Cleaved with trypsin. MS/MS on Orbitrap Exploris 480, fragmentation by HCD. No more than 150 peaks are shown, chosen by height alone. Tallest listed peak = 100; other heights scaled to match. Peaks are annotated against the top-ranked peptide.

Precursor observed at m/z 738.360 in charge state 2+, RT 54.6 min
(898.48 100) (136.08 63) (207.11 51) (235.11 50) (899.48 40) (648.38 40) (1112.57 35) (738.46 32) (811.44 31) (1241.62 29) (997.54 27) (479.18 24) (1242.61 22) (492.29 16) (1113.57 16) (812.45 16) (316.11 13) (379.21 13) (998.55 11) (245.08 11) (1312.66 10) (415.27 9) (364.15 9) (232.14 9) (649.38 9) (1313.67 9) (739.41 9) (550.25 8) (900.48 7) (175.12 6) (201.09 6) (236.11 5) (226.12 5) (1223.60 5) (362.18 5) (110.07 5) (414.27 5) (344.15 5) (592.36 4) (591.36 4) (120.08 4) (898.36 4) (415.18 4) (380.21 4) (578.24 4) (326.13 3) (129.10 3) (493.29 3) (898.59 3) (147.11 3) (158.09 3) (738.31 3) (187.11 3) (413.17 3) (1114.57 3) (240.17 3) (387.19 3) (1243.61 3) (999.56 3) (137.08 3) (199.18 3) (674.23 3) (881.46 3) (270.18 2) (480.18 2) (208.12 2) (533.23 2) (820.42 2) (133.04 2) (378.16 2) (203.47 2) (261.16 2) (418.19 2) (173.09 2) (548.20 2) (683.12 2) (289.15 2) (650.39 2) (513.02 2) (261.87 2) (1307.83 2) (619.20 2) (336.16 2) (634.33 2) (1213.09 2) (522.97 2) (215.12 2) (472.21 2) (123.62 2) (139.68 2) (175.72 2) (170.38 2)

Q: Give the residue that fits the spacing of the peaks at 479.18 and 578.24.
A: gap=99.06; residue=valine (V); residue mass=99.07

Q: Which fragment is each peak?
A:
120.08,imm F
136.08,imm Y
137.08,imm Y M+1
158.09,y1-NH3
173.09,internal-AE-CO
175.12,y1
187.11,internal-VS
201.09,internal-AE
207.11,a2
208.12,a2 M+1
215.12,y2-NH3
232.14,y2
235.11,b2
236.11,b2 M+1
245.08,internal-ED
261.16,internal-IF
270.18,internal-GVI
316.11,internal-AED
326.13,internal-EDV-H2O
336.16,a3
344.15,internal-EDV
362.18,y3-NH3
364.15,b3
379.21,y3
380.21,y3 M+1
415.18,internal-AEDV
479.18,b4
480.18,b4 M+1
492.29,y4
493.29,y4 M+1
550.25,a5
578.24,b5
591.36,y5
648.38,y6
649.38,y6 M+1
650.39,y6 M+2
811.44,y7
812.45,y7 M+1
898.48,y8
899.48,y8 M+1
900.48,y8 M+2
997.54,y9
998.55,y9 M+1
999.56,y9 M+2
1112.57,y10
1113.57,y10 M+1
1114.57,y10 M+2
1223.60,y11-H2O
1241.62,y11
1242.61,y11 M+1
1243.61,y11 M+2
1312.66,y12
1313.67,y12 M+1

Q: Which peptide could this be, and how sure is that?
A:
1. YAEDVSYGVIFGR (99%)

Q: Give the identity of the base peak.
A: mz=898.48; ion=y8; description=the last 8 residues (SYGVIFGR), charge 1+

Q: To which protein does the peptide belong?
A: USP domain-containing protein (HID58_000633, A0ABQ8EH30, Brassica napus), residues 504 to 516; it is shared, with other genes numbering 11.